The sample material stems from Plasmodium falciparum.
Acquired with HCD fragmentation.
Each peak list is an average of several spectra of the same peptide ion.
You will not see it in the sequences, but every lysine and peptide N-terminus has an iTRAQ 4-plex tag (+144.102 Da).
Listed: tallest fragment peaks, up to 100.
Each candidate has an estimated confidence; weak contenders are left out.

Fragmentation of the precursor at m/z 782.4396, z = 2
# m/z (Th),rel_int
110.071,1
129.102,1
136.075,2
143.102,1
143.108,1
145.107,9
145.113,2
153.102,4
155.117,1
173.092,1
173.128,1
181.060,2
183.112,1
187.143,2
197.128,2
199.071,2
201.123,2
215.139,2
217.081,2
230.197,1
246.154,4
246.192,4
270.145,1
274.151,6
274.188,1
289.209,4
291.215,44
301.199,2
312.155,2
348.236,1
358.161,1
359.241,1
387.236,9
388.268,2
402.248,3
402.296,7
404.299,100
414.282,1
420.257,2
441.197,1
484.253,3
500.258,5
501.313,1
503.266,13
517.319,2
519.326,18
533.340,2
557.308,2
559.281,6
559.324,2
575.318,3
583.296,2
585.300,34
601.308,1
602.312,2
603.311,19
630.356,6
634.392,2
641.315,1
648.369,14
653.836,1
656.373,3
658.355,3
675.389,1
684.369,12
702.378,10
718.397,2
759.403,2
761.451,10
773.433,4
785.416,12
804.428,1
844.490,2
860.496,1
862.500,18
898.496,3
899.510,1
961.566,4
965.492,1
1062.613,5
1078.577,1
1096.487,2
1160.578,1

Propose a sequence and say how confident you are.
* ELDTVTLEDIK (confidence 99%)

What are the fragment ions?
145.107 is tag ion | 173.128 is internal TV-CO | 183.112 is internal TV-H2O | 187.143 is internal TL-CO | 197.128 is internal TL-H2O | 199.071 is internal DT-H2O | 201.123 is internal TV | 215.139 is internal TL | 217.081 is internal DT | 246.154 is a1 | 274.151 is b1 | 274.188 is y1-NH3 | 291.215 is y1 | 358.161 is internal LED | 359.241 is a2 | 387.236 is b2 | 404.299 is y2 | 484.253 is b3-H2O | 501.313 is y3-H2O | 519.326 is y3 | 575.318 is a4 | 585.300 is b4-H2O | 603.311 is b4 | 630.356 is y4-H2O | 648.369 is y4 | 684.369 is b5-H2O | 702.378 is b5 | 761.451 is y5 | 773.433 is prec-H2O 2+ | 785.416 is b6-H2O | 844.490 is y6-H2O | 862.500 is y6 | 898.496 is b7-H2O | 899.510 is b7-H2O 13C | 961.566 is y7 | 1062.613 is y8 | 1160.578 is b9

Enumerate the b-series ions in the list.
b1, b2, b4, b5 and b9.